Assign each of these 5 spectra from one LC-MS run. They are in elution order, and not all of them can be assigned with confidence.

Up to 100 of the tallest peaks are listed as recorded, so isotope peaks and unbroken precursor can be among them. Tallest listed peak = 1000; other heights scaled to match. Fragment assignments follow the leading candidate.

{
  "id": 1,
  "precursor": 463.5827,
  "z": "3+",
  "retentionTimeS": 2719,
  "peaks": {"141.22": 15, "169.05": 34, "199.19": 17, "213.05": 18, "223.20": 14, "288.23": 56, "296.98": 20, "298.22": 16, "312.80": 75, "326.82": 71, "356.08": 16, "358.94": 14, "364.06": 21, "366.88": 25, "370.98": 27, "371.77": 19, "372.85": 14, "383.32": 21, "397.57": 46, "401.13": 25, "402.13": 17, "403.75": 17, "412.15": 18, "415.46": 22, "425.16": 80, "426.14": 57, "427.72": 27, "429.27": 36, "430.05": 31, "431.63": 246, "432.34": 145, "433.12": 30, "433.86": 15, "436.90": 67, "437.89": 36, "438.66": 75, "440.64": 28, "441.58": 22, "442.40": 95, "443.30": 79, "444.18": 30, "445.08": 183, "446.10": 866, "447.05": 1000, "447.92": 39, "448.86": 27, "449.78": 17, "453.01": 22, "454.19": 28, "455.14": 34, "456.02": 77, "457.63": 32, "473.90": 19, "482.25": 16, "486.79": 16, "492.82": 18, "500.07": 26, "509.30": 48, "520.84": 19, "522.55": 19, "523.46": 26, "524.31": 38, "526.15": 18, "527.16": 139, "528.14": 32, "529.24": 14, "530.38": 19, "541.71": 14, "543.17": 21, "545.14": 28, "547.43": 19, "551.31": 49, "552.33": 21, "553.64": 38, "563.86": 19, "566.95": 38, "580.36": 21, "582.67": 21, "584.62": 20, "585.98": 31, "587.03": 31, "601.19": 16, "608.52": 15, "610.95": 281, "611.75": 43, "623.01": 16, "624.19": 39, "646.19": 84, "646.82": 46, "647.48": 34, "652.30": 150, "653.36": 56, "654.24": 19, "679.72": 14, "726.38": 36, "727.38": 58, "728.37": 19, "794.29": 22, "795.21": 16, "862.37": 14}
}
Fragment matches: 169.05 [b2+], 425.16 [y3+], 431.63 [y8++], 524.31 [y4+], 527.16 [b6+], 528.14 [b6+ iso1], 610.95 [y12++], 624.19 [b7+], 646.19 [y13++], 652.30 [y6+], 653.36 [y6+ iso1], 794.29 [b9+]
Proposed sequence: PAGGEDPLGAVHLR
Reliability: secure, 99%
Precursor error: +3.9 ppm; Termini: one end was not made by the enzyme

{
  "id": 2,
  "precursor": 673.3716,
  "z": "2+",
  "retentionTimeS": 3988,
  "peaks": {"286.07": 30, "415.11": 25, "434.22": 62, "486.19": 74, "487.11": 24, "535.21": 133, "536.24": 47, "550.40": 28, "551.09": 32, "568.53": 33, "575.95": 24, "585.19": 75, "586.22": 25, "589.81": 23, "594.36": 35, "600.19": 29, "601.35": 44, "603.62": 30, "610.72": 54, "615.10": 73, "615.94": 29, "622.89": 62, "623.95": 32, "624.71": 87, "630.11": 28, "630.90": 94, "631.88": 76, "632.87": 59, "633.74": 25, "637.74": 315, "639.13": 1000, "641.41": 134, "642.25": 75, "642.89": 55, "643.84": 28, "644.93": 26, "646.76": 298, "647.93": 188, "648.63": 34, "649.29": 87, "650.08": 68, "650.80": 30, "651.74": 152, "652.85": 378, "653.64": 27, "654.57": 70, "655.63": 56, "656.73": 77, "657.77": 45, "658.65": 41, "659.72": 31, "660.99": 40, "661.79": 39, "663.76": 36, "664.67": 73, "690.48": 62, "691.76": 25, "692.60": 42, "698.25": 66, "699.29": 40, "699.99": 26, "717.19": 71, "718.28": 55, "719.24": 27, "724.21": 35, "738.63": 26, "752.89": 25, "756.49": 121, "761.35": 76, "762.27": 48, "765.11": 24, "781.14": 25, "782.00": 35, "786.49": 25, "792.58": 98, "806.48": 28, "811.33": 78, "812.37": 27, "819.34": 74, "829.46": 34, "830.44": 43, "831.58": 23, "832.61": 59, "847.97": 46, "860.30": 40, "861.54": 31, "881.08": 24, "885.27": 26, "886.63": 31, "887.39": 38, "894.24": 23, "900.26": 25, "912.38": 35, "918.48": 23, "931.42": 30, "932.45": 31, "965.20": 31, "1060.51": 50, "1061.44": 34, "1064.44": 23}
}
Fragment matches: 286.07 [b2+], 415.11 [b3+], 434.22 [y3+], 486.19 [b4+], 487.11 [b4+ iso1], 535.21 [y4+], 536.24 [y4+ iso1], 585.19 [b5+], 586.22 [b5+ iso1], 698.25 [b6+], 699.29 [b6+ iso1], 761.35 [y6+], 762.27 [y6+ iso1], 811.33 [b7+], 812.37 [b7+ iso1], 912.38 [b8+], 1060.51 [y9+], 1061.44 [y9+ iso1]
Proposed sequence: [Carbamidomethyl]-IDEAVLITWTK
Reliability: uncertain, 40%
Lower-ranked matches: something unlisted (uncertain, 60%)

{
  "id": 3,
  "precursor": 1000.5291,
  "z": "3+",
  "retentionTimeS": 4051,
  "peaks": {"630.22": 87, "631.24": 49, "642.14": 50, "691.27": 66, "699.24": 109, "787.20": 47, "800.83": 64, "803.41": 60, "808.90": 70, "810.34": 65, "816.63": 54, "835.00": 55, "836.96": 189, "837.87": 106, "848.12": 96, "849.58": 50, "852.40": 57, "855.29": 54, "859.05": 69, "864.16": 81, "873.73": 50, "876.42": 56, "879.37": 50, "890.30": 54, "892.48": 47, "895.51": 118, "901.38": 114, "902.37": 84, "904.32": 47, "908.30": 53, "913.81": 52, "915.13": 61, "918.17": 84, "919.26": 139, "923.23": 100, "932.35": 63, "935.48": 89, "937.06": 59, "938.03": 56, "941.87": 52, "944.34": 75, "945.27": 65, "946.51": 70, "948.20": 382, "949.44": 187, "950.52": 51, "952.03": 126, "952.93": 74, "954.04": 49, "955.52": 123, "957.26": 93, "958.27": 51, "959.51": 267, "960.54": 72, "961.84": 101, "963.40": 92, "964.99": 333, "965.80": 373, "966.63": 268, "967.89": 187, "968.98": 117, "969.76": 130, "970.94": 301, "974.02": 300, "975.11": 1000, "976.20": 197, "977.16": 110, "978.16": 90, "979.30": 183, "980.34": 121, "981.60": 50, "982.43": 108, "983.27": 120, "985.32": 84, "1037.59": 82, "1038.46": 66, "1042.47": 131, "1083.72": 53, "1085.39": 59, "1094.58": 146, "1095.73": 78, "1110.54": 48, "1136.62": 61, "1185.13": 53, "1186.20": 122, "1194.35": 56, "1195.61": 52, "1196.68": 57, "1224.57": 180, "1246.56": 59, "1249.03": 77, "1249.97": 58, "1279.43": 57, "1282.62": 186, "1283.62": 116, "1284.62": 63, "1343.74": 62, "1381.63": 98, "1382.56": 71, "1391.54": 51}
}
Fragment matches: 630.22 [y5+], 699.24 [b6+], 901.38 [b8+], 919.26 [y27+++], 963.40 [y9-NH3+], 1037.59 [y10+], 1094.58 [y11+], 1095.73 [y11+ iso1], 1195.61 [y12+], 1282.62 [y13+], 1283.62 [y13+ iso1], 1381.63 [y14+], 1382.56 [y14+ iso1]
Proposed sequence: SRTQLISDGGIFDQVVSTGGGGHVQLLTR as its M+1 isotope
Reliability: favoured, 65%
Lower-ranked matches: something unlisted (outside chance, 35%)

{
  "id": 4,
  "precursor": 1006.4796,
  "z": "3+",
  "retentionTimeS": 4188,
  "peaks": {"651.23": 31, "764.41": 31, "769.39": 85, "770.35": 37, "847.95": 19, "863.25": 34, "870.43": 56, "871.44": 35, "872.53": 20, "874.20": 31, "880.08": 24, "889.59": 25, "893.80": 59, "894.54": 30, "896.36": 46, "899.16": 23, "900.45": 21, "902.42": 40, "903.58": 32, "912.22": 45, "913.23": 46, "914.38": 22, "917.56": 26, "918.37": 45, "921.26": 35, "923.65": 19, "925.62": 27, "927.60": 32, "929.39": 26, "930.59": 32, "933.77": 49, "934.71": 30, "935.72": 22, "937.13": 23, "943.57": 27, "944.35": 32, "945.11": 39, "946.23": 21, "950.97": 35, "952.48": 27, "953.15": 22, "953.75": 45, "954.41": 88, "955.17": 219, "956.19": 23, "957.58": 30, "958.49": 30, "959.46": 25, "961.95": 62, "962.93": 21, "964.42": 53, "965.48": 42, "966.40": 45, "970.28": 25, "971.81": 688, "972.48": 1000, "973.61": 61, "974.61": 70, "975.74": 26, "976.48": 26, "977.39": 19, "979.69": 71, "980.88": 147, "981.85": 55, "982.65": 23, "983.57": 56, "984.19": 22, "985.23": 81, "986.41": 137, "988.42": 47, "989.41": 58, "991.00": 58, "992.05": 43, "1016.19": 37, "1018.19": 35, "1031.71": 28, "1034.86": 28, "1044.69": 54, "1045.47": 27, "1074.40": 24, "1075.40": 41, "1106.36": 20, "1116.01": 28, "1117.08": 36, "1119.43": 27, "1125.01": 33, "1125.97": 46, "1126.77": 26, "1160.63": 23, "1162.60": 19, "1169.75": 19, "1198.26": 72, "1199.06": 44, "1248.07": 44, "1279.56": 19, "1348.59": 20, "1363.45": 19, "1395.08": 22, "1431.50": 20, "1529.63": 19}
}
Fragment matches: 769.39 [y7+], 770.35 [y7+ iso1], 870.43 [y8+], 871.44 [y8+ iso1], 983.57 [y9+]
Proposed sequence: [Carbamidomethyl]-ATFM[Oxidation]VGSYGPRPEEYEFLTPVEEAPK
Reliability: outside chance, 30%
Lower-ranked matches: something unlisted (favoured, 70%)

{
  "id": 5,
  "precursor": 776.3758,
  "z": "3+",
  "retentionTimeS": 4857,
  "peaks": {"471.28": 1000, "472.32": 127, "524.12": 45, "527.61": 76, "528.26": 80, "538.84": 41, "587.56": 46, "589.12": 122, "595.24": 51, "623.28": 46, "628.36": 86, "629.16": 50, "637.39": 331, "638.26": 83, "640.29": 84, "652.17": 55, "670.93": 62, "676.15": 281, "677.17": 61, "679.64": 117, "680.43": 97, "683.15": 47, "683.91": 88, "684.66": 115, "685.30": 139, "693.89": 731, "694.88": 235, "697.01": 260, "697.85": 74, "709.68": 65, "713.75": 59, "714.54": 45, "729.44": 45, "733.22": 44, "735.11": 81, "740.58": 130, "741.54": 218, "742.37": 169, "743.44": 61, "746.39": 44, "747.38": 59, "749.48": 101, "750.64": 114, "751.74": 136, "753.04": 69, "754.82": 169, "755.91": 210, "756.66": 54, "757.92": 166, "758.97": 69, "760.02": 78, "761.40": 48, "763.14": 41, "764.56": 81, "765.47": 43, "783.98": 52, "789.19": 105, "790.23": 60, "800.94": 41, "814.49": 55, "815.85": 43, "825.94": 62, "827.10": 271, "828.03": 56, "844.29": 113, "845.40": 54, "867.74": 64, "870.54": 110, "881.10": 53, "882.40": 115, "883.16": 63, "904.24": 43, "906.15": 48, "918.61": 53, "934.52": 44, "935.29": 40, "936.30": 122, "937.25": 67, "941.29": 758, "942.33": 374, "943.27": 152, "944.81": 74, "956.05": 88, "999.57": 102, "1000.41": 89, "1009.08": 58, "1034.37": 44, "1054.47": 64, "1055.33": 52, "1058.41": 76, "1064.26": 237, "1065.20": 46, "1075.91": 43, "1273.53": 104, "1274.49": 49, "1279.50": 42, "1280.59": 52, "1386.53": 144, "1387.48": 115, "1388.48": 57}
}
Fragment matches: 471.28 [y9++], 628.36 [y6-H2O+ or b11-H2O++], 637.39 [b11++], 693.89 [b12++], 747.38 [y7+], 814.49 [b7+], 825.94 [y15++], 844.29 [y8+], 845.40 [y8+ iso1], 882.40 [y16++], 941.29 [y9+], 942.33 [y9+ iso1], 956.05 [y17++], 999.57 [y18++], 1054.47 [y10+], 1055.33 [y10+ iso1], 1064.26 [y19++], 1273.53 [b11+], 1274.49 [b11+ iso1], 1386.53 [b12+], 1387.48 [b12+ iso1]
Proposed sequence: SLESFLDC[Carbamidomethyl]SLVLPPTDAPSEK with a sodium ion in place of a proton (+21.982 Da) (unlocalised)
Reliability: probable, 90%

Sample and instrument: Proteins were digested with trypsin. Fragmentation | CID. Low-resolution MS/MS; allow 0.5 m/z on fragment masses.